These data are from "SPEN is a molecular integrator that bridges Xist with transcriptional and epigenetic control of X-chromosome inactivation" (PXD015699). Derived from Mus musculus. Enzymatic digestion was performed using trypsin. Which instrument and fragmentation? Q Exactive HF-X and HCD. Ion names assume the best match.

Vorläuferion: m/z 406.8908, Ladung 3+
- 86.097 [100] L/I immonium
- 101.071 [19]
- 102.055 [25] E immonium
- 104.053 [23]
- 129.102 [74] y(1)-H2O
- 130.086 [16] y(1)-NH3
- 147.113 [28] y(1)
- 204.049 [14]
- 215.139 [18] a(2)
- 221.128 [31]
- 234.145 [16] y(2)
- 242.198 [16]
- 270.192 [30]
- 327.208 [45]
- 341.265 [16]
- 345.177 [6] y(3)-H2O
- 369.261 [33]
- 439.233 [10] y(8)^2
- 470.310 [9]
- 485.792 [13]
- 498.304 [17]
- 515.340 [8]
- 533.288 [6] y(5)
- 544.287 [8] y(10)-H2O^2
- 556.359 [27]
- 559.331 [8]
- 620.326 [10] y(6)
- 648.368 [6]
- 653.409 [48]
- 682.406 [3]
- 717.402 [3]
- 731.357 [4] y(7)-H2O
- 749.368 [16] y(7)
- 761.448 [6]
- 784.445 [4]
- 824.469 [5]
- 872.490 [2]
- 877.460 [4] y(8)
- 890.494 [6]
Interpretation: LEVKESGLESK, probability 99%
Mods: none; Theoretical neutral mass: 1217.6503 Da; Error: +0.2 ppm; Cleavages seen: 6 of 10; Organism: Mus musculus; Neutral mass: 1217.651 Da; Order not shown by the fragments: L1-V3, G7-E9
Probably co-isolated: RIVEQDTMPPKGVR (4+, m/z 407.23): b(2) 270.192, b(3) 369.261, b(4) 498.304, y(5) 556.359, y(6) 653.409, y(7) 784.445